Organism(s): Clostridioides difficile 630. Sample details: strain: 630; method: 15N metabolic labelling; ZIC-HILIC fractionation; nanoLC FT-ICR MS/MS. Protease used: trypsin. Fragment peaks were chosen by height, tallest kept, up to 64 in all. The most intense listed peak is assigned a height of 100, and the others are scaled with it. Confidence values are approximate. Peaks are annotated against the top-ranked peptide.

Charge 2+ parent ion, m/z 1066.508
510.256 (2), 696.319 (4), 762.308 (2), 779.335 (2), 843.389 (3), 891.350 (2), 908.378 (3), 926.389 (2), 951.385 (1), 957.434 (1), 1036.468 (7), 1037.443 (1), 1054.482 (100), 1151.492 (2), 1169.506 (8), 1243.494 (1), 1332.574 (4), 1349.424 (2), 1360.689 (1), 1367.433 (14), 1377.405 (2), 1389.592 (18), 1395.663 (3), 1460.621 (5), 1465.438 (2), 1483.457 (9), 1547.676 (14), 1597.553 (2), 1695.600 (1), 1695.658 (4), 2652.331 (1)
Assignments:
  510.256 y4
  696.319 y6
  843.389 y7
  908.378 y17-NH3 2+
  957.434 y8
  1036.468 y9-H2O
  1054.482 y9
  1151.492 y10-H2O
  1169.506 y10
  1332.574 y11
  1389.592 y12
  1460.621 y13
  1547.676 y14
Ranked matches:
  VLSADVSAGYDPNFGEAYEK - 90%
Formula: C95H138N22O34 | Calculated mass: 2130.9746 Da | Cleavages seen: 10 of 19 | Residues whose order the peaks leave open: V1-V6, G15-E16, A17-K20